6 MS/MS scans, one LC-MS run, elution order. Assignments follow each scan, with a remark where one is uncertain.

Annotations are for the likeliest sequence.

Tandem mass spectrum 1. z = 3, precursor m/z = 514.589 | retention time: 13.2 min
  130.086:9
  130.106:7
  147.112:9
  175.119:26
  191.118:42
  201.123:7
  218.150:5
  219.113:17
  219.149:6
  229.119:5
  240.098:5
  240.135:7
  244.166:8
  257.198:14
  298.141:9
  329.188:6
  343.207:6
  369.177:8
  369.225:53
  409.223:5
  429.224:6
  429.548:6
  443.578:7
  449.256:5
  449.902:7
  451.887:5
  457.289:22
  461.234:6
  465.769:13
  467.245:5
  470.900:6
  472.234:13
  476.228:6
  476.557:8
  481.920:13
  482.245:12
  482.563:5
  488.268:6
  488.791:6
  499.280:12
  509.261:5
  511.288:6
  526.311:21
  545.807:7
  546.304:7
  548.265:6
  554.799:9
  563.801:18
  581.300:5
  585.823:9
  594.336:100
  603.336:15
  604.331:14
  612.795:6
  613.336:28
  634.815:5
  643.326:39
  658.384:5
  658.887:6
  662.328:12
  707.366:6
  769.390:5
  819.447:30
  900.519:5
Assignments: [(191.118, "a2+"), (613.336, "y11-H3PO4++"), (175.119, "y1+"), (457.289, "y4+"), (526.311, "y5-H3PO4+"), (563.801, "y10-H3PO4++"), (219.113, "b2+"), (481.920, "parent-H3PO4+++"), (662.328, "y11++"), (499.280, "y9-H3PO4++"), (548.265, "y9++"), (343.207, "y3-NH3+"), (612.795, "y10++")]
Peptide candidates:
- AFVESQQKS[+79.9663]PGKR (firm, 98%)

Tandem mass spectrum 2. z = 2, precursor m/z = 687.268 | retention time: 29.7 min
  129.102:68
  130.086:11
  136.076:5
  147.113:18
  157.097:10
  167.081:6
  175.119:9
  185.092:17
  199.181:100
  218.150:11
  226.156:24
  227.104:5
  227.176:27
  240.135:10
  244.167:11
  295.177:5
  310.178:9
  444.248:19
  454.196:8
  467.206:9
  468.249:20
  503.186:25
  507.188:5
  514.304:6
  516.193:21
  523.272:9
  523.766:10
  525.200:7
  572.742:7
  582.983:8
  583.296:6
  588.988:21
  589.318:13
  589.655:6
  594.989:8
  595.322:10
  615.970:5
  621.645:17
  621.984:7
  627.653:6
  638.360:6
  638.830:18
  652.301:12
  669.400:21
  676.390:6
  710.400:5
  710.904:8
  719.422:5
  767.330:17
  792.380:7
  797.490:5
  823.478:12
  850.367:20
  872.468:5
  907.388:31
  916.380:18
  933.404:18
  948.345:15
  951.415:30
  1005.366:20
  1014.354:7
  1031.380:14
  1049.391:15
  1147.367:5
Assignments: [(199.181, "a2+"), (129.102, "y1-H2O+"), (227.176, "b2+"), (468.249, "y4+"), (147.113, "y1+"), (767.330, "y7-H3PO4+"), (948.345, "y8-H3PO4+"), (1049.391, "y9-H3PO4+"), (652.301, "y6-H3PO4+"), (130.086, "y1-NH3+"), (310.178, "y2+"), (525.200, "y9-H3PO4++"), (136.076, "Imm-Y"), (1147.367, "y9+")]
Peptide candidates:
- LITT[+79.9663]DS[+79.9663]DGTYK (good, 90%)
- LIT[+79.9663]TDS[+79.9663]DGTYK (speculative, 5%)
Too few site-determining ions to place the modification firmly.

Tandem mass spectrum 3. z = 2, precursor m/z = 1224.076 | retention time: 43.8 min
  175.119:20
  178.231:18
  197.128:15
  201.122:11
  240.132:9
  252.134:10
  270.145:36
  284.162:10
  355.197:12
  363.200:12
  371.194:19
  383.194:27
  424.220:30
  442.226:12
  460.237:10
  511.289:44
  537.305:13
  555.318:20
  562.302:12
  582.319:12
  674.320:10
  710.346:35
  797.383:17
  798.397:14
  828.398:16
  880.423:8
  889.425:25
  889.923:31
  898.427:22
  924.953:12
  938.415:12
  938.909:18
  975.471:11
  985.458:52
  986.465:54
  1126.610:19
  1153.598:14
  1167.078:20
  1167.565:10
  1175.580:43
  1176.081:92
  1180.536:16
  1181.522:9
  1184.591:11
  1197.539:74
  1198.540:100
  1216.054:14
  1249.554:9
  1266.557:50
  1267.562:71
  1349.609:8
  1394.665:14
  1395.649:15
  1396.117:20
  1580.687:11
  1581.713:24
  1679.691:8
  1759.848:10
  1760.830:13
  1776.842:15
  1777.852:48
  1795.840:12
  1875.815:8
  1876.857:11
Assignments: [(1198.540, "y11+ isotope"), (1197.539, "y11+"), (1267.562, "y12-H3PO4+ isotope"), (986.465, "y9+ isotope"), (985.458, "y9+"), (1266.557, "y12-H3PO4+"), (511.289, "internal PVGEK"), (270.145, "b3-H2O+"), (710.346, "y6+"), (383.194, "internal PVGE"), (898.427, "y8+"), (175.119, "y1+"), (555.318, "b6-H2O+"), (797.383, "y7+"), (1776.842, "y17-H3PO4+"), (1394.665, "y13-H3PO4+"), (363.200, "y3+"), (201.122, "b2+"), (880.423, "y8-H2O+")]
Peptide candidates:
- LSSLTAPVGEKS[+79.9663]PDSTSPSYSTR (firm, 99%)

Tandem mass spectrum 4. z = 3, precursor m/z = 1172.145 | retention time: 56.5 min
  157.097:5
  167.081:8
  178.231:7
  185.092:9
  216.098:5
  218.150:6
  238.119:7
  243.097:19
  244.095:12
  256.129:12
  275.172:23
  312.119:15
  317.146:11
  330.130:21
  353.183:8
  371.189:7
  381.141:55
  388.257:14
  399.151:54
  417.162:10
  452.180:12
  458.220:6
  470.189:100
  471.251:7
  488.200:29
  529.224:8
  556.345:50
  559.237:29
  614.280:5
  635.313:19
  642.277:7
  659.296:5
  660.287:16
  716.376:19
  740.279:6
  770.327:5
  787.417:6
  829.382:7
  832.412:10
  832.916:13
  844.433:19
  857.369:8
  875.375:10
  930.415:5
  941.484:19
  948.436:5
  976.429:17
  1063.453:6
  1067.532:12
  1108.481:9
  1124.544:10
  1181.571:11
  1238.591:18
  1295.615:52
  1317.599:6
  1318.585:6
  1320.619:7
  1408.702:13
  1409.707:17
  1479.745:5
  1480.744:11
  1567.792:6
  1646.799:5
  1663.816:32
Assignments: [(635.313, "y5+"), (244.095, "b2+"), (1317.599, "y11+"), (216.098, "a2+"), (659.296, "y11++")]
Peptide candidates:
- DQPSPC[+57.0215]LSSAEDSGVEEGQGS[+79.9663]PSEMTHPSEFR (speculative, 25%)
- DQPS[+79.9663]PC[+57.0215]LSSAEDSGVEEGQGSPSEMTHPSEFR (speculative, 20%)
- another sequence or form (tentative, 55%)
Too few site-determining ions to place the modification firmly.

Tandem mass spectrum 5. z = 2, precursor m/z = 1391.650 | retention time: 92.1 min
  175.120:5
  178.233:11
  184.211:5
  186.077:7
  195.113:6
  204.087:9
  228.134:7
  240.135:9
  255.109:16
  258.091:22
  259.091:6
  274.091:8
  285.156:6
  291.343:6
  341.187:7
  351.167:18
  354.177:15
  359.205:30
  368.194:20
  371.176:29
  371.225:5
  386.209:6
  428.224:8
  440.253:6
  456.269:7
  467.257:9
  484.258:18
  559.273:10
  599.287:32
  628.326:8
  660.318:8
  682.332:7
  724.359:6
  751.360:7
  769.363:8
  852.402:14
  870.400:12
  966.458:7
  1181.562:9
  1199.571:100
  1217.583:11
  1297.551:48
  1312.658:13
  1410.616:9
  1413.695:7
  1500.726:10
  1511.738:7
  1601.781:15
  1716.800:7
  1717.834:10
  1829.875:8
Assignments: [(1199.571, "y11-H3PO4+"), (1297.551, "y11+"), (599.287, "internal PC[+57.0215]LLD"), (359.205, "y3+"), (371.176, "internal PC[+57.0215]L"), (258.091, "internal PC[+57.0215]"), (368.194, "b4-H2O+"), (484.258, "internal PC[+57.0215]LL"), (1601.781, "y15-H3PO4+"), (1312.658, "y12-H3PO4+"), (1500.726, "y14-H3PO4+"), (559.273, "y5-H3PO4+"), (467.257, "b5-H2O+"), (1410.616, "y12+"), (1829.875, "y17-H3PO4+"), (660.318, "y6-H3PO4+"), (428.224, "y4-H3PO4+"), (1413.695, "y13-H3PO4+"), (228.134, "b2+"), (1716.800, "y16-H3PO4+"), (285.156, "b3+"), (259.091, "internal EE"), (386.209, "b4+"), (175.120, "y1+")]
Peptide candidates:
- LNGTVPC[+57.0215]LLDTSTIPAEELTMS[+79.9663]PSR (good, 85%)
- another sequence or form (speculative, 15%)

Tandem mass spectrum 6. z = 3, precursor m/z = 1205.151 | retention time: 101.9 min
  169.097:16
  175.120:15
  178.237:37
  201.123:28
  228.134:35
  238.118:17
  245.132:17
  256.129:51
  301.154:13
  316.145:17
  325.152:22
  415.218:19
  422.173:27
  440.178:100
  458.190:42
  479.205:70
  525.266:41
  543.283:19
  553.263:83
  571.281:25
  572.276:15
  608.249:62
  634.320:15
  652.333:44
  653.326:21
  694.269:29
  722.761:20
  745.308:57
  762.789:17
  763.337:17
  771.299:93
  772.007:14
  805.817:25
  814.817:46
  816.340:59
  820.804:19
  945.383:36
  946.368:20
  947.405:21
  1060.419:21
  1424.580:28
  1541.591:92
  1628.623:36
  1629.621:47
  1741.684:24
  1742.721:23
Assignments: [(771.299, "y14-H3PO4++"), (1541.591, "y14-H3PO4+"), (479.205, "y4+"), (608.249, "y5+"), (816.340, "y7+"), (745.308, "y6+"), (256.129, "b3-H2O+"), (1629.621, "y15-H3PO4+ isotope"), (814.817, "y15-H3PO4++"), (458.190, "b5-H2O+"), (1628.623, "y15-H3PO4+"), (945.383, "y8+"), (694.269, "y12-H3PO4++"), (201.123, "internal LS"), (1060.419, "y9+"), (415.218, "internal VSDL"), (245.132, "internal ML"), (175.120, "y1+")]
Peptide candidates:
- SSVSDLVNS[+79.9663]LTSEMLMLSPGS[+79.9663]EEDEAHEGC[+57.0215]SR (speculative, 20%)
- SS[+79.9663]VSDLVNSLTSEMLMLSPGS[+79.9663]EEDEAHEGC[+57.0215]SR (speculative, 15%)
- SSVS[+79.9663]DLVNSLTSEMLMLSPGS[+79.9663]EEDEAHEGC[+57.0215]SR (speculative, 15%)
- SSVSDLVNSLTS[+79.9663]EMLMLSPGS[+79.9663]EEDEAHEGC[+57.0215]SR (speculative, 15%)
- another sequence or form (speculative, 35%)
Too few site-determining ions to place the modification firmly.

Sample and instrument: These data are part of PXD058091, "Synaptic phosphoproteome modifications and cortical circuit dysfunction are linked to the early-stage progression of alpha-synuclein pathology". Sampled organism(s): Mus musculus. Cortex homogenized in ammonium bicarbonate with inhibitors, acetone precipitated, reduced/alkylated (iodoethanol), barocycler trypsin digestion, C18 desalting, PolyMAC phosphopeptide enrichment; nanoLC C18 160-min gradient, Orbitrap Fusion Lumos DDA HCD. Sample conditions: strain: C57; material: sensorimotor cortex homogenate; treatment: monomeric alpha-synuclein (control); time: 3 months post-injection; extract: phosphopeptide enrichment (PolyMAC). The proteins had been digested by trypsin. Peptides were fragmented with HCD and the spectra were recorded on Orbitrap Fusion Lumos.